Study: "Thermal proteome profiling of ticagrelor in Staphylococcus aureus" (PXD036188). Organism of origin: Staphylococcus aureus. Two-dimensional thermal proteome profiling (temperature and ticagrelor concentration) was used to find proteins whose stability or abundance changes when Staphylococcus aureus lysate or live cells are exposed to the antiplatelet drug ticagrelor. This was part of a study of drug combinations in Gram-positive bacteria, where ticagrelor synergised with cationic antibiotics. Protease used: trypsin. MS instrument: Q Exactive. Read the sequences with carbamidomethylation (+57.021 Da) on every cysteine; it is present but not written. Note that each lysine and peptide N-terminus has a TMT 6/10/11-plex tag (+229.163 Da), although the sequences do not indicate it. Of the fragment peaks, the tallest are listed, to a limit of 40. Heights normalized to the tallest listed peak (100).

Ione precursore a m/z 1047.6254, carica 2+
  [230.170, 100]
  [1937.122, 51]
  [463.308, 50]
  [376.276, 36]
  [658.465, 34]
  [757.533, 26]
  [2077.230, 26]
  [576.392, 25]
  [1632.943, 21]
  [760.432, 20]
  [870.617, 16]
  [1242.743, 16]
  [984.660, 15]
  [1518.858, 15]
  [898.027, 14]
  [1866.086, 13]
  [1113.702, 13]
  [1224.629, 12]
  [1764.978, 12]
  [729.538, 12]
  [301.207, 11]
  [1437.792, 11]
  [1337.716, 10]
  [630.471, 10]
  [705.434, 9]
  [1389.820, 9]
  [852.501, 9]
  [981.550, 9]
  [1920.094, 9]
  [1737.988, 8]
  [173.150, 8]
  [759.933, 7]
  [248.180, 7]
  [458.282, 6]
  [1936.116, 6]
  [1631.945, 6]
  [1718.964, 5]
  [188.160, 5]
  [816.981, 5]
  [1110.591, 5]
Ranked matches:
  AKVINEEFEISK: 99%
Modifications: only the fixed ones
Chemical formula: C87[13C]12H163N18[15N]3O27
Theoretical neutral mass: 2093.2341 Da
Precursor error: +1.0 ppm
Backbone bonds with an ion: 11 of 11
Neutral mass: 2093.236 Da
Stretches of unproven order: none
Peak labels:
  [230.170, 100] whole tag
  [1937.122, 51] unknown
  [463.308, 50] y_2
  [376.276, 36] y_1
  [658.465, 34] b_2
  [757.533, 26] b_3
  [2077.230, 26] unknown
  [576.392, 25] y_3
  [1632.943, 21] unknown
  [760.432, 20] unknown
  [870.617, 16] b_4
  [1242.743, 16] b_7
  [984.660, 15] b_5
  [1518.858, 15] b_9
  [898.027, 14] unknown
  [1866.086, 13] unknown
  [1113.702, 13] b_6
  [1224.629, 12] y_8
  [1764.978, 12] unknown
  [729.538, 12] a_3
  [301.207, 11] b_1
  [1437.792, 11] unknown
  [1337.716, 10] y_9
  [630.471, 10] a_2
  [705.434, 9] y_4
  [1389.820, 9] b_8
  [852.501, 9] y_5
  [981.550, 9] y_6
  [1920.094, 9] unknown
  [1737.988, 8] unknown
  [173.150, 8] unknown
  [759.933, 7] b_9(2+)
  [248.180, 7] unknown
  [458.282, 6] unknown
  [1936.116, 6] unknown
  [1631.945, 6] b_10
  [1718.964, 5] b_11
  [188.160, 5] unknown
  [816.981, 5] unknown
  [1110.591, 5] y_7